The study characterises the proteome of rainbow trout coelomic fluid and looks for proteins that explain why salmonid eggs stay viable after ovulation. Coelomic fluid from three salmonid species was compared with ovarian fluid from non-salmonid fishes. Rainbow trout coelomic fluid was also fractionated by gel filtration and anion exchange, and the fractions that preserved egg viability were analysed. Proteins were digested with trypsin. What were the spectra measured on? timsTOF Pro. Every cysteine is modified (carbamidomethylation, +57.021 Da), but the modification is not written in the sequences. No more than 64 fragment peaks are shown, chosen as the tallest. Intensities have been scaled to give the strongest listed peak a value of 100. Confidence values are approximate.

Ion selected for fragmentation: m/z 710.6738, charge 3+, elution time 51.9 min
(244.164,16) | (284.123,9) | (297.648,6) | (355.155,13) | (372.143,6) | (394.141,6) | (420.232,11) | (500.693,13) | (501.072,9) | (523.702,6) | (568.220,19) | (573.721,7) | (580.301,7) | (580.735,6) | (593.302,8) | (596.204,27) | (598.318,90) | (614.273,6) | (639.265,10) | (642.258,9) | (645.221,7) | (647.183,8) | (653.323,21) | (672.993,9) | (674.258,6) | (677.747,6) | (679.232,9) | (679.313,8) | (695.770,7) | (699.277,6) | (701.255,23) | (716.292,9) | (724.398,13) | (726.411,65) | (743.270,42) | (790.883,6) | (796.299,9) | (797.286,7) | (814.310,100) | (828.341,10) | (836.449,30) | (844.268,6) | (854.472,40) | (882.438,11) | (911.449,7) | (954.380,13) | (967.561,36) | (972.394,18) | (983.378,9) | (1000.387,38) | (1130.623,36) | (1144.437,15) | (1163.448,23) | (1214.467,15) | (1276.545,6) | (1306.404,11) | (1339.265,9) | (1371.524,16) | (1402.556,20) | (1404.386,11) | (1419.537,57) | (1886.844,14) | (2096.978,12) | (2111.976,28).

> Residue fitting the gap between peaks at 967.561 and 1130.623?
For a gap of 163.062, the match is tyrosine (Y), with residue mass 163.063.

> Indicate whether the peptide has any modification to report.
No modifications to list.

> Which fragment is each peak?
244.164	y2
284.123	int(PGE)
372.143	b7(2+)
500.693	b9(2+)
573.721	b10-17(2+)
580.301	y6-18
596.204	b6
598.318	y6
653.323	y17(3+)
726.411	y7
743.270	b7
796.299	b8-18
797.286	b8-17
814.310	b8
836.449	y8-18
854.472	y8
882.438	y15(2+)
967.561	y9
972.394	a9
983.378	b9-17
1000.387	b9
1130.623	y10
1163.448	b10
1276.545	b11
1886.844	b17

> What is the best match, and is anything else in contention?
1. DGHGDNFAWYLQKPGEAPK (99%)